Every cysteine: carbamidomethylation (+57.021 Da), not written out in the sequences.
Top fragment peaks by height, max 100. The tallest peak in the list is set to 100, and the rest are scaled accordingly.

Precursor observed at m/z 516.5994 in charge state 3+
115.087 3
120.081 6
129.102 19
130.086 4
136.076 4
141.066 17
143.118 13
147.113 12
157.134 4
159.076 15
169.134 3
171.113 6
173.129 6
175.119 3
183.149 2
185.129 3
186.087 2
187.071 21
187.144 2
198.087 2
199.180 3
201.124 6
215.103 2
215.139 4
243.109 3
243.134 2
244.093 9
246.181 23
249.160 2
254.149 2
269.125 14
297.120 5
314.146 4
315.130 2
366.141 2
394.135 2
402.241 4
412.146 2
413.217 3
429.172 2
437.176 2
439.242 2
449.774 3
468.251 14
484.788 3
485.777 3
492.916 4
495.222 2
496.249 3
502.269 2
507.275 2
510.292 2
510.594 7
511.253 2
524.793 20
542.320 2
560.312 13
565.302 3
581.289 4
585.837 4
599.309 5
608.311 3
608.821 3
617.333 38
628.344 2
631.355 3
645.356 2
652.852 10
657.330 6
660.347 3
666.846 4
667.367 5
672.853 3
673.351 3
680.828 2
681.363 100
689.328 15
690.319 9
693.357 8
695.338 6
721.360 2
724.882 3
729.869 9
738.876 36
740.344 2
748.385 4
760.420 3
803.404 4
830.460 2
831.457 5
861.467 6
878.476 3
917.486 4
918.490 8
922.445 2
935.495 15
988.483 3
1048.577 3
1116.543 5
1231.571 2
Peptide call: ADGANALGGKGAGFDVK
ID confidence: almost certain, 99%
Mods: none; Formula: C66H106N20O23; Theoretical neutral mass: 1546.7740 Da; Mass error: +1.5 ppm; Backbone bonds with an ion: 12 of 16; Residues whose order the peaks leave open: G9-K10, G11-A12, G13-D15
Annotated peaks: 120.081: F immonium | 129.102: y(1)-H2O | 130.086: y(1)-NH3 | 143.118: internal-LG-CO | 147.113: y(1) | 157.134: internal-AL-CO | 159.076: a(2) | 171.113: internal-LG | 185.129: internal-AL | 186.087: internal-AN | 187.071: b(2) | 215.103: internal-DV | 243.109: internal-GAN | 244.093: b(3) | 246.181: y(2) | 297.120: b(4)-H2O | 314.146: internal-GANA | 315.130: b(4) | 412.146: b(5)-NH3 | 429.172: b(5) | 468.251: y(10)^2 | 492.916: y(16)^3 | 510.594: prec-H2O^3 | 524.793: y(11)^2 | 560.312: y(12)^2 | 565.302: y(5) | 608.821: y(13)-NH3^2 | 617.333: y(13)^2 | 652.852: y(14)^2 | 672.853: y(15)-NH3^2 | 673.351: y(15)-NH3^2+i | 681.363: y(15)^2 | 693.357: y(7) | 729.869: y(16)-H2O^2 | 738.876: y(16)^2 | 878.476: y(9) | 917.486: y(10)-H2O | 935.495: y(10) | 1048.577: y(11)

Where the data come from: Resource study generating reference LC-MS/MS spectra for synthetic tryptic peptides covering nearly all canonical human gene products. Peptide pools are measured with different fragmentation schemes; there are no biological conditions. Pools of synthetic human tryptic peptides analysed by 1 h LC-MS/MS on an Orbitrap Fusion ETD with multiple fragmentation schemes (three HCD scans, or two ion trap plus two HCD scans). Conditions of this sample: run type: standard. Frag. method: HCD. Origin: chemical peptide synthesis.